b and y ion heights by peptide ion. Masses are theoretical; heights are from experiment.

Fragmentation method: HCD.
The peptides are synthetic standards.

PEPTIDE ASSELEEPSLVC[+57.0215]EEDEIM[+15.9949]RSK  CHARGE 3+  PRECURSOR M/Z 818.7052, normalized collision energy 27
147.113=7.7 y1
159.076=6.0 b2
375.151=7.2 b4
488.235=6.5 b5
706.313=4.8 y11^2
806.371=4.7 y13^2
854.898=100.0 y14^2
919.419=39.5 y15^2
983.940=67.0 y16^2
1040.482=41.1 y17^2
1105.004=7.7 y18^2
1148.520=7.3 y19^2
1312.551=7.5 y10

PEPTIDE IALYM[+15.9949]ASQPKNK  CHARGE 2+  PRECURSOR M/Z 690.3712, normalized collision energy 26
147.113=10.0 y1
185.128=44.2 b2
261.156=24.5 y2
298.213=37.3 b3
389.251=4.2 y3
460.237=7.3 y8^2
461.276=9.5 b4
486.303=85.4 y4
541.769=51.2 y9^2
598.311=100.0 y10^2
608.311=9.3 b5
614.362=6.3 y5
617.318=2.1 b11^2
633.829=51.3 y11^2
679.348=9.3 b6
701.394=26.9 y6
766.380=2.8 b7
772.431=37.5 y7
894.439=17.9 b8
919.467=37.6 y8
1082.530=33.6 y9
1119.587=2.0 b10
1195.614=11.2 y10
1233.630=3.8 b11
1266.651=2.7 y11

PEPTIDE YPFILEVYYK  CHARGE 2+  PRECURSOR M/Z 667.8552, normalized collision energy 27
147.113=8.5 y1
261.123=24.7 b2
310.176=9.9 y2
407.721=0.2 y6^2
408.192=16.3 b3
464.263=0.3 y7^2
473.239=9.6 y3
521.276=8.6 b4
537.797=3.4 y8^2
572.308=8.6 y4
586.324=100.0 y9^2
634.360=2.8 b5
701.350=15.4 y5
763.403=2.8 b6
814.435=40.8 y6
862.471=5.5 b7
927.519=29.5 y7
1025.534=3.4 b8
1074.587=40.1 y8
1171.640=9.6 y9
1188.598=0.7 b9

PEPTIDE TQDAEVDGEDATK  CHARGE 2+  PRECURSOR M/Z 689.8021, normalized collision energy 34
147.113=17.7 y1
230.114=81.0 b2
248.160=21.4 y2
319.198=20.8 y3
345.140=60.8 b3
416.178=9.2 b4
434.225=36.5 y4
545.220=10.1 b5
563.267=5.3 y5
620.289=64.3 y6
735.316=73.7 y7
834.384=62.5 y8
963.427=38.2 y9
1034.464=38.7 y10
1149.491=100.0 y11

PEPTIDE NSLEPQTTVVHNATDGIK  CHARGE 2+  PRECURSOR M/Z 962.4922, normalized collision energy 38
147.113=31.2 y1
202.082=82.4 b2
260.197=3.4 y2
315.166=100.0 b3
317.218=35.8 y3
432.245=11.9 y4
444.209=16.1 b4
527.288=17.4 y10^2
533.293=18.8 y5
604.330=27.1 y6
718.373=54.7 y7
740.891=30.9 y14^2
855.432=86.4 y8
954.500=57.2 y9
1053.569=25.7 y10
1154.616=22.1 y11
1255.664=29.0 y12
1480.775=32.0 y14

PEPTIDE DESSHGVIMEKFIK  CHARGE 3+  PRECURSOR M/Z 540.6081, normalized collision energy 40
147.113=100.0 y1
245.077=42.6 b2
260.197=38.8 y2
307.114=3.8 b6^2
398.225=4.8 y6^2
407.265=30.4 y3
454.767=5.2 y7^2
535.360=22.2 y4
556.200=5.7 b5
601.342=19.9 y10^2
613.221=33.1 b6
644.858=3.4 y11^2
664.403=25.5 y5
712.290=40.2 b7
795.443=33.3 y6
825.374=12.8 b8
908.527=11.1 y7
1064.617=13.0 y9
1085.457=2.9 b10

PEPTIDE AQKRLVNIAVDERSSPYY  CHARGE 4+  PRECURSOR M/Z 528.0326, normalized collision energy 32
182.081=100.0 y1
200.103=4.4 b2
332.210=0.5 b9^3
345.145=2.5 y2
348.729=2.3 b6^2
405.751=7.2 b7^2
442.197=3.9 y3
462.293=18.1 b8^2
497.811=20.3 b9^2
498.623=1.5 b13^3
527.634=6.0 b14^3
556.644=82.8 b15^3
588.995=3.5 b16^3
597.383=0.9 b5
604.859=6.8 b11^2
643.350=2.2 b17^3
696.452=2.8 b6
747.431=0.4 b13^2
772.362=0.4 y6
790.947=1.4 b14^2
810.494=2.7 b7
834.463=40.1 b15^2
882.989=0.3 b16^2
923.578=1.1 b8
994.616=1.3 b9
1208.711=1.6 b11